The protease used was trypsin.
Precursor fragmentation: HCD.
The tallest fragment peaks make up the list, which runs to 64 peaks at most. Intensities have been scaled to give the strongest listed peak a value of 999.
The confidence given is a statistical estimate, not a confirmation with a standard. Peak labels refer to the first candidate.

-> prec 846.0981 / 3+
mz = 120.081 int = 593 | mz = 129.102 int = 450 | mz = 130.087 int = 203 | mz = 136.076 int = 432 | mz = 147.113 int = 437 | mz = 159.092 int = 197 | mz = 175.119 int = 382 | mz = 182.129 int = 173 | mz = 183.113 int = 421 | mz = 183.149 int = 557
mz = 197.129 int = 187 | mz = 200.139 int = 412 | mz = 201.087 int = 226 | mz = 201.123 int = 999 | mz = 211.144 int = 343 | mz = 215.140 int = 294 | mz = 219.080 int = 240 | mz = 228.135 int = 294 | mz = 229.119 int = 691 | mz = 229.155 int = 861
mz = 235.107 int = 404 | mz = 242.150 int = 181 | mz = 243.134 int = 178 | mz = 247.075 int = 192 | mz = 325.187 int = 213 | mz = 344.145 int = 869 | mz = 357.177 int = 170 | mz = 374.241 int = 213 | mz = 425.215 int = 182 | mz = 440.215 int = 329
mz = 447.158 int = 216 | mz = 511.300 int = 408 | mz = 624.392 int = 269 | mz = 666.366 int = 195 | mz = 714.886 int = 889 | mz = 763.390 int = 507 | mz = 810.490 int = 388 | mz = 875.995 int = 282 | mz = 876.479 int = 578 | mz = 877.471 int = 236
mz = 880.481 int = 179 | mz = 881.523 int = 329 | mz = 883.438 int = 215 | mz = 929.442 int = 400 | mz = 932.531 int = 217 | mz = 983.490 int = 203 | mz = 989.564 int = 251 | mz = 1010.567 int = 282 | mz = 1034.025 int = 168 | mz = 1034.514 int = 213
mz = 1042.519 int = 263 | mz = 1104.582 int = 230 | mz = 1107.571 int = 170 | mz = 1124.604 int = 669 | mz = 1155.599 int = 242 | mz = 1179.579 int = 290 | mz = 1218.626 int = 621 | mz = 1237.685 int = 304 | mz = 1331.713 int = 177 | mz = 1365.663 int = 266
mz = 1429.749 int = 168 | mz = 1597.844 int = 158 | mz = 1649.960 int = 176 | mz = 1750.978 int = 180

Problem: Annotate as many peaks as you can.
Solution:
175.119 y1 +R
425.215 y3 +YS
929.442 y7
1042.519 y8 +I
1179.579 y9 +H
1365.663 y10 +W
883.438 y14^2
983.490 y16^2 +TV
1034.025 y17^2 +T
228.135 b2 +QV
357.177 b3 +E
200.139 a2
120.081 F immonium
136.076 Y immonium
159.092 W immonium

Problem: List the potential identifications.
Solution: QVEITTVSVDVWHILEFDYSR (secure, 99%)

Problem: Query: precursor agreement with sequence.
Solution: That is an error of +3.1 ppm, since the calculated m/z is 846.0955.

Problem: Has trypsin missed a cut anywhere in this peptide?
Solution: Missed sites: 0.